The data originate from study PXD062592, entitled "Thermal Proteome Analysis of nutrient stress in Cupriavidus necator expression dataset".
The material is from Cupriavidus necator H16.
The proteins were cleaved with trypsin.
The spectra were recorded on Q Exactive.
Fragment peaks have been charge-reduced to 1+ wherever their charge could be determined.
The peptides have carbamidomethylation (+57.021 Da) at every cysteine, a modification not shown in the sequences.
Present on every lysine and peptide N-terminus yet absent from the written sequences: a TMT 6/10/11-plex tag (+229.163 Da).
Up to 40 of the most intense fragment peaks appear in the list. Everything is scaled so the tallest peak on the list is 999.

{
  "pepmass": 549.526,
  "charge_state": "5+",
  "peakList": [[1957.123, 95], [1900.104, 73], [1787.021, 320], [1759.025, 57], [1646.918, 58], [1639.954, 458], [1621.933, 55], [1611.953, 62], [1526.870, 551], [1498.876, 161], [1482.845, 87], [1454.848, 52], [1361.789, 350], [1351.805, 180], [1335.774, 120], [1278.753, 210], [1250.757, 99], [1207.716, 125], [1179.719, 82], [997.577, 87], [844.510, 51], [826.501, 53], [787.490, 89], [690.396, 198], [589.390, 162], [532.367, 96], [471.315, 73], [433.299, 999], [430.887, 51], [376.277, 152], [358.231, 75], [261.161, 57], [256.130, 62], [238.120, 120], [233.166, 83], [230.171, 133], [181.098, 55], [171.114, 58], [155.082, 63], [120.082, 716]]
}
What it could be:
#1 AGLGQANRPIATFLFLGPTGVGK | very high
Calculated monoisotopic mass: 2742.5950 Da
Intensity explained: 88%
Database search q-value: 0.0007
Taxon: Cupriavidus necator
Assignments: 376.277 y1 | 433.299 y2 | 532.367 y3 | 589.390 y4 | 787.490 y6 | 844.510 y7 | 358.231 b2 | 471.315 b3 | 997.577 b8 | 1207.716 b10 | 1278.753 b11 | 1526.870 b13 | 1639.954 b14 | 1787.021 b15 | 1900.104 b16 | 1957.123 b17 | 826.501 y7-H2O | 1361.789 b12-H2O | 1621.933 b14-H2O | 1179.719 a10 | 1250.757 a11 | 1498.876 a13 | 1611.953 a14 | 1759.025 a15 | 155.082 int(GP) | 171.114 int(GL) | 233.166 int(FL-CO) | 238.120 int(GPT-H2O) | 256.130 int(GPT) | 261.161 int(FL) | 120.082 immonium F | 230.171 intact tag